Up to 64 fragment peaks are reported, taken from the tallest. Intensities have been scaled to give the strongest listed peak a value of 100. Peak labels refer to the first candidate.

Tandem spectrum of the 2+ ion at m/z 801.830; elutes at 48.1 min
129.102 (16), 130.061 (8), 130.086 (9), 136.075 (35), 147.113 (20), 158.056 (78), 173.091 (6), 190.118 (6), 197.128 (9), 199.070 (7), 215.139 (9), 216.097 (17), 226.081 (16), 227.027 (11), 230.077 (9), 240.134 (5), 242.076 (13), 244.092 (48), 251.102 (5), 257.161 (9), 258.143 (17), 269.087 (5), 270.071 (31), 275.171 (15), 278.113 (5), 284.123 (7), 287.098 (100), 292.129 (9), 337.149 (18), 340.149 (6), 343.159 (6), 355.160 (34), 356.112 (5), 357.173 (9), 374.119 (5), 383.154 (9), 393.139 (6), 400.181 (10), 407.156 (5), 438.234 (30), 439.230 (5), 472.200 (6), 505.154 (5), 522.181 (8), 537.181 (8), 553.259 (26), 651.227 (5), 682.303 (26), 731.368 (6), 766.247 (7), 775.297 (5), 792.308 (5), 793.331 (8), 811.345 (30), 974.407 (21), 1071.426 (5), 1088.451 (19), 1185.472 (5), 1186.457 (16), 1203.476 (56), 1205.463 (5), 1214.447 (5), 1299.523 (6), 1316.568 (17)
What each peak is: 147.113 is y1 +K | 275.171 is y2 +Q | 438.234 is y3 +Y | 553.259 is y4 +D | 682.303 is y5 +E | 811.345 is y6 +E | 974.407 is y7 +Y | 1088.451 is y8 +N | 1203.476 is y9 +D | 1316.568 is y10 +I | 158.056 is b1 +[+43.0058]-N | 287.098 is b2 +E | 400.181 is b3 +I | 792.308 is b6 +DNY | 129.102 is y1-18 | 130.086 is y1-17 | 257.161 is y2-18 | 258.143 is y2-17 | 1071.426 is y8-17 | 1185.472 is y9-18 | 1186.457 is y9-17 | 1299.523 is y10-17 | 269.087 is b2-18 | 270.071 is b2-17 | 383.154 is b3-17 | 130.061 is a1 | 230.077 is internal DN | 278.113 is internal NY | 292.129 is internal YQ | 343.159 is internal IDN | 374.119 is internal EED | 393.139 is internal DNY | 407.156 is internal NYE | 472.200 is internal EIDN | 522.181 is internal DNYE | 537.181 is internal YEED | 136.075 is immonium Y
Peptide: [+43.0058]-NEIDNYEEDYQK
Confidence: 80%

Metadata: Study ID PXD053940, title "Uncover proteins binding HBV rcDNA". The sample is from Homo sapiens. The sample: strain: HepG2-NTCP-K7; material: cell extract; time: 5 min; extract: streptavidin bead pull-down, urea elution. Peptides were generated by digestion with trypsin. The fragmentation method was HCD, and the measurements were made on Orbitrap Exploris 480.